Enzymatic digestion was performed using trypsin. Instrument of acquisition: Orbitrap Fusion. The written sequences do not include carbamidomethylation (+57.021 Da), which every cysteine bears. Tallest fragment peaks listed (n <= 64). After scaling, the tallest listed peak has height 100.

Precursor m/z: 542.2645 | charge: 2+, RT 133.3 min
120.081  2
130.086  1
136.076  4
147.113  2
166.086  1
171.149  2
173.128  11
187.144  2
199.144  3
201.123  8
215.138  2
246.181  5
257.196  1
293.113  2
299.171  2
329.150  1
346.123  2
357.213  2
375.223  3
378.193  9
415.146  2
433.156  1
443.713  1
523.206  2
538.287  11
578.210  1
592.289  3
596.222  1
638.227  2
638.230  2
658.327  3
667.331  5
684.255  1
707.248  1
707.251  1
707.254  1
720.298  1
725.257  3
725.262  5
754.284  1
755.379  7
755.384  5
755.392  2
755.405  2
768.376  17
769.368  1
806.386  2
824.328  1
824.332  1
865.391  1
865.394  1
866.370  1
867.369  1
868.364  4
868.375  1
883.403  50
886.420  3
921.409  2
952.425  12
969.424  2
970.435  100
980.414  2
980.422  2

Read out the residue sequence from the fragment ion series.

Since the precursor at m/z 542.2645 has charge 2+, its neutral mass is 1082.514 Da.

y series | from C-terminus | start H2O + H+ (19.018):
y1 147.113: +128.095 = K
y2 246.181: +99.068 = V
y3 375.223: +129.042 = E
y4 538.287: +163.064 = Y
y5 667.331: +129.044 = E
y6 768.376: +101.045 = T
y7 883.403: +115.027 = D
y8 970.435: +87.032 = S
End of the y ladder to MH+: 113.09 = L/I

Peptide match ISDTEYEVK; calc. mass 1082.513 Da. These steps cannot tell L from I.

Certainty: very high, 99%
Explained peaks: 130.086 -> y1-NH3+ | 136.076 -> immonium Y | 147.113 -> y1+ | 173.128 -> a2+ | 201.123 -> b2+ | 246.181 -> y2+ | 293.113 -> internal-EY | 346.123 -> internal-DTE | 357.213 -> y3-H2O+ | 375.223 -> y3+ | 433.156 -> internal-SDTE | 523.206 -> internal-TEYE | 538.287 -> y4+ | 667.331 -> y5+ | 768.376 -> y6+ | 865.394 -> y7-H2O+ | 866.370 -> y7-NH3+ | 883.403 -> y7+ | 952.425 -> y8-H2O+ | 970.435 -> y8+